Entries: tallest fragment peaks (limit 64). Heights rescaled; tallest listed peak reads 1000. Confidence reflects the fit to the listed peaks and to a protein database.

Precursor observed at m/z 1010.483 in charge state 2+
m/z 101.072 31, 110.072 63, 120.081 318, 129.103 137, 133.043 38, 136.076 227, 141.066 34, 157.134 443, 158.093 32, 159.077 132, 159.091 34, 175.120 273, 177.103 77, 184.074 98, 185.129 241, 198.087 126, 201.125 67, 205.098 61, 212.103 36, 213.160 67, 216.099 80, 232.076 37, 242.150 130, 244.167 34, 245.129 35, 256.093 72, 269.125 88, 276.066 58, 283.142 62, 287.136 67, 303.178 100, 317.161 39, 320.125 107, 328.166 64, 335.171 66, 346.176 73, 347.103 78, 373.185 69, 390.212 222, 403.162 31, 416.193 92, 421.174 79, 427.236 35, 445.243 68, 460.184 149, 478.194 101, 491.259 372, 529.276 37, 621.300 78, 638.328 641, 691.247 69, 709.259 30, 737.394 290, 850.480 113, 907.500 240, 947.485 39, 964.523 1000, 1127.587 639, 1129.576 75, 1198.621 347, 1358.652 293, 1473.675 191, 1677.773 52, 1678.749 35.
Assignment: AIGTGFDC[Carbamidomethyl]AYGGLVFTSQR
Estimated confidence: 99%
Other candidates: none in contention
Theoretical neutral mass: 2018.9520 Da
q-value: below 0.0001
Protein: Uroporphyrinogen-III synthase (NCU02395, Q7S4P0)
Residues: 61-79
Protein's organism: Neurospora crassa
Residues whose order the peaks leave open: A1-I2, G5-F6
Peak identities:
| m/z | ion |
|---|---|
| 964.52 | y9+ |
| 638.33 | y5+ |
| 1127.59 | y10+ |
| 157.13 | a2+ |
| 491.26 | y4+ |
| 1198.62 | y11+ |
| 120.08 | immonium F |
| 1358.65 | y12+ |
| 737.39 | y6+ |
| 175.12 | y1+ |
| 185.13 | b2+ |
| 907.50 | y8+ |
| 136.08 | immonium Y |
| 390.21 | y3+ |
| 1473.68 | y13+ |
| 159.08 | internal GT |
| 242.15 | b3+ |
| 198.09 | internal SQ-H2O |
| 850.48 | y7+ |
| 320.13 | internal GFD |
| 303.18 | y2+ |
| 216.10 | internal SQ |
| 421.17 | internal TGFD |
| 347.10 | internal DC[Carbamidomethyl]A |
| 621.30 | y5-NH3+ |
| 177.10 | internal GF-CO |
| 373.19 | y3-NH3+ |
| 213.16 | internal LV |
| 205.10 | internal GF |
| 276.07 | internal DC[Carbamidomethyl] |
| 1677.77 | y15+ |
| 133.04 | immonium C(cam) |
| 529.28 | b6-H2O+ |
| 232.08 | internal C[Carbamidomethyl]A |
| 141.07 | internal GT-H2O |
| 158.09 | y1-NH3+ |
| 101.07 | immonium Q |

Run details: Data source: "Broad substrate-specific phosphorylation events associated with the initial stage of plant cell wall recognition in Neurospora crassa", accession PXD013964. Species sampled: Neurospora crassa. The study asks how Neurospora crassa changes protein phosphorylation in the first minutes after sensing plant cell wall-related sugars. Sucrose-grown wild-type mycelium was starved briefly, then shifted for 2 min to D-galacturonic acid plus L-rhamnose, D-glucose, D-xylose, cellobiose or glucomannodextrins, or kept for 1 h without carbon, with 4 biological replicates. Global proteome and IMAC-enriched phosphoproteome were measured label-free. Conditions of this sample: strain: FGSC 2489; genotype: wild type; medium: Vogel's salts, pre-grown on 2% sucrose; treatment: D-xylose; dose: 2 mM; time: 2 minute. Cleaved with trypsin. The data come from Q Exactive.